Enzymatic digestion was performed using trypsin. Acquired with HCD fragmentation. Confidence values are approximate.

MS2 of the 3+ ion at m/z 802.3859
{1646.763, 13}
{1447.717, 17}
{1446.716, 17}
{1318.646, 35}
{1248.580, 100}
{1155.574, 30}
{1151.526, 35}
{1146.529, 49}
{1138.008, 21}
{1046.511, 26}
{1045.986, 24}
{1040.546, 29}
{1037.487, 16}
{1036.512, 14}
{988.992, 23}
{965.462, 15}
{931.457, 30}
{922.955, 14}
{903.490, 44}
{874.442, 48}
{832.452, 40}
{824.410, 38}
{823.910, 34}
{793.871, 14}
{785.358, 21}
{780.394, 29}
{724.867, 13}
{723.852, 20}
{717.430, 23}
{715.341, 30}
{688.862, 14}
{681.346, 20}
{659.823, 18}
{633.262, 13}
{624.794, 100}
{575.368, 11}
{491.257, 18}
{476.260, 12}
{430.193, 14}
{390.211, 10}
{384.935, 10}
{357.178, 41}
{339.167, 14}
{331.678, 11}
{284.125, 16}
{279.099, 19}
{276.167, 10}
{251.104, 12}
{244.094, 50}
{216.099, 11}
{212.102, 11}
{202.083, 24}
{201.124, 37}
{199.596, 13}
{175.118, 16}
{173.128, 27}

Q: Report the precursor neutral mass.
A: With 1.00728 as the proton mass, (m/z − 1.00728) × 3 = 2404.136 Da.

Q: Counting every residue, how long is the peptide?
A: Residues: 21.

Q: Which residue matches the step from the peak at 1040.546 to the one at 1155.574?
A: For a gap of 115.028, the match is aspartate (D), with residue mass 115.027.

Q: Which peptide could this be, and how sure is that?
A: ISNDNNTSLQYDHADLITNTR, 0.99

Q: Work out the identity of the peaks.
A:
a2	173.13
y1	175.12
b2	201.12
int(SN)	202.08
int(NT)	216.10
int(YD-CO)	251.10
y2	276.17
int(YD)	279.10
y3	390.21
b4	430.19
y4	491.26
y11++	659.82
y12-NH3++	715.34
y6	717.43
y12++	723.85
y13++	780.39
y14++	823.91
y14++ 13C	824.41
y7	832.45
y15++	874.44
y8	903.49
y16++	931.46
y9	1040.55
y18++	1045.99
y20-NH3++	1138.01
y20++	1146.53
y10	1155.57
y11	1318.65

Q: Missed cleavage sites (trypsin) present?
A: No, none.

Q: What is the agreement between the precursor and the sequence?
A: The calculated m/z equals 802.3824; accordingly, the error equals +4.3 ppm.